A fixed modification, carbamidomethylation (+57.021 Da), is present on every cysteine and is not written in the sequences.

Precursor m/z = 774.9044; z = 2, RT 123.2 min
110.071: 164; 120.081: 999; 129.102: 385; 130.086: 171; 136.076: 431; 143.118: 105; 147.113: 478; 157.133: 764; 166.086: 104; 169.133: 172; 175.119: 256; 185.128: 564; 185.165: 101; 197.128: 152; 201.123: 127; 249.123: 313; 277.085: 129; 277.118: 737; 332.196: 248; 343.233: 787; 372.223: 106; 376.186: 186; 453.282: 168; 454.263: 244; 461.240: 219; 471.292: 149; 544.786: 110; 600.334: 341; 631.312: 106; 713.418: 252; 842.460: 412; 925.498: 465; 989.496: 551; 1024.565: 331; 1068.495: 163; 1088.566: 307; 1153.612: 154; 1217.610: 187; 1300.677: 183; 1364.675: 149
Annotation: no ion series assigned
Best hit: unknown
Measured neutral mass: 1547.794 Da

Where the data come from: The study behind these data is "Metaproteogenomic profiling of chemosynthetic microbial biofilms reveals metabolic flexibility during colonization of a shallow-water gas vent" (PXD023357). Recorded for this sample: organism: microbial mat metagenome (Epsilon- and Gammaproteobacteria); material: filamentous microbial biofilm; setting: shallow-water marine gas vent, about 3 m depth; extract: total protein, Laemmli buffer and urea, in-gel trypsin digest; method: label-free nanoLC-MS/MS, C18, Q Exactive HF, data-dependent acquisition. Protease: trypsin.